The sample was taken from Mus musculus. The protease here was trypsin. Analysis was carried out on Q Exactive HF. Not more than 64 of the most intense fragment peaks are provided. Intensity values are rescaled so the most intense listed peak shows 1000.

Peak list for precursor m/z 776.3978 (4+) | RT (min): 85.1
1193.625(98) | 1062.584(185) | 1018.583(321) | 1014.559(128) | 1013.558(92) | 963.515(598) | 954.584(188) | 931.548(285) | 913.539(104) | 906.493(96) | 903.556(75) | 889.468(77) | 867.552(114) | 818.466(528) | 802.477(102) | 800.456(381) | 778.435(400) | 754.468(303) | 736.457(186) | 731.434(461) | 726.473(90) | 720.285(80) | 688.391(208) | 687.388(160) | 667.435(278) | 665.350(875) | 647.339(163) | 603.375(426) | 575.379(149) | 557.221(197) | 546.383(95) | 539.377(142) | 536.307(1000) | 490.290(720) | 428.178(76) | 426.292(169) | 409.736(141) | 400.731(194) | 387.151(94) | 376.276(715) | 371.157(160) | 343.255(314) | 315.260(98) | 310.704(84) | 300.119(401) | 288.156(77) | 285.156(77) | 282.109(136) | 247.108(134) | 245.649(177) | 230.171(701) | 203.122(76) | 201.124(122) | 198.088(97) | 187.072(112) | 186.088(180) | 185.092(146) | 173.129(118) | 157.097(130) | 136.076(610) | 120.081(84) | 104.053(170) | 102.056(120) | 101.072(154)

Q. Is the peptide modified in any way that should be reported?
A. Yes, the peptide carries a TMT 6/10/11-plex tag on the N-terminus, oxidation on M2, carbamidomethylation on C23 and a TMT 6/10/11-plex tag on K24.

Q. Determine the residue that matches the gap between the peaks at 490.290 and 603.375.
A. Subtraction gives 113.085, which matches the residue mass of leucine or isoleucine (L/I) (113.084).

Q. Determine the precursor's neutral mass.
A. With 1.00728 as the proton mass, (m/z − 1.00728) × 4 = 3101.562 Da.

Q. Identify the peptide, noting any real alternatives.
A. [TMT6plex]-LM[Oxidation]LQSISPSDAGEYTAMVGQLEC[Carbamidomethyl]K[TMT6plex]
Reliability: 0.99

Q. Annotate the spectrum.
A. 376.276 -> y1, 536.307 -> y2, 665.350 -> y3, 778.435 -> y4, 906.493 -> y5, 963.515 -> y6, 1062.584 -> y7, 1193.625 -> y8, 343.255 -> b1, 490.290 -> b2, 603.375 -> b3, 731.434 -> b4, 818.466 -> b5, 931.548 -> b6, 1018.583 -> b7, 647.339 -> y3-H2O, 889.468 -> y5-NH3, 426.292 -> b2-CH4SO, 539.377 -> b3-CH4SO, 667.435 -> b4-CH4SO, 754.468 -> b5-CH4SO, 800.456 -> b5-H2O, 867.552 -> b6-CH4SO, 913.539 -> b6-H2O, 954.584 -> b7-CH4SO, 315.260 -> a1, 575.379 -> a3, 903.556 -> a6, 157.097 -> int(VG), 173.129 -> int(SI-CO), 185.092 -> int(SP), 186.088 -> int(GQ), 187.072 -> int(DA), 201.124 -> int(SI), 282.109 -> int(PSD-H2O), 285.156 -> int(VGQ), 288.156 -> int(SIS), 300.119 -> int(PSD), 371.157 -> int(PSDA), 387.151 -> int(SPSD), 428.178 -> int(PSDAG), 557.221 -> int(PSDAGE), 101.072 -> immonium Q, 102.056 -> immonium E, 104.053 -> immonium M, 136.076 -> immonium Y, 230.171 -> whole tag

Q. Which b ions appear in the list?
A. b1, b2, b3, b4, b5, b6 and b7.

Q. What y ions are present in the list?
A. y1, y2, y3, y4, y5, y6, y7 and y8.